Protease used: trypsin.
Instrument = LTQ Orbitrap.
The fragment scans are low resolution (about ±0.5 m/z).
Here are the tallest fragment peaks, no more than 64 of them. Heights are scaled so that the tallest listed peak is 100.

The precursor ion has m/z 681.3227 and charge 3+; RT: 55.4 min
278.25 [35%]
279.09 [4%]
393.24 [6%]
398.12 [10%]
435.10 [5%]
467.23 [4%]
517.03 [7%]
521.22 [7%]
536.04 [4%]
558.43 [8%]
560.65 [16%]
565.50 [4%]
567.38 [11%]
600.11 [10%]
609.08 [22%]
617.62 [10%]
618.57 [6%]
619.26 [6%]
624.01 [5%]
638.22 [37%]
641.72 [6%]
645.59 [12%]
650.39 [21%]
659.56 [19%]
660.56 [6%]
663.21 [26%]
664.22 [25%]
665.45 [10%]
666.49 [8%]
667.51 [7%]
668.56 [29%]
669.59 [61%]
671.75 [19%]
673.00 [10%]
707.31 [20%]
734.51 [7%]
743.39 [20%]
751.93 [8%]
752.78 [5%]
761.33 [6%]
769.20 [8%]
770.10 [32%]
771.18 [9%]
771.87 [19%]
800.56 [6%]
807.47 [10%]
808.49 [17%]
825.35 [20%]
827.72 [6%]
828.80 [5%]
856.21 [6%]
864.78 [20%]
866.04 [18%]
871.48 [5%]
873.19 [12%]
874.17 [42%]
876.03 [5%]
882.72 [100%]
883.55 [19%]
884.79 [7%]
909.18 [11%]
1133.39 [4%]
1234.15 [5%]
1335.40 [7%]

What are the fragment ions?
278.25: y2
393.24: y3
517.03: b8^2+
558.43: b9-18^2+
567.38: b9^2+
609.08: b10-18^2+
617.62: b10^2+
659.56: b11-18^2+
668.56: b11^2+
707.31: y5
808.49: y6
825.35: b13^2+
874.17: b14-18^2+
882.72: b14^2+
1133.39: b9

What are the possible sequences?
YFLNHNDQTTTWQDPR(+6) (0.99)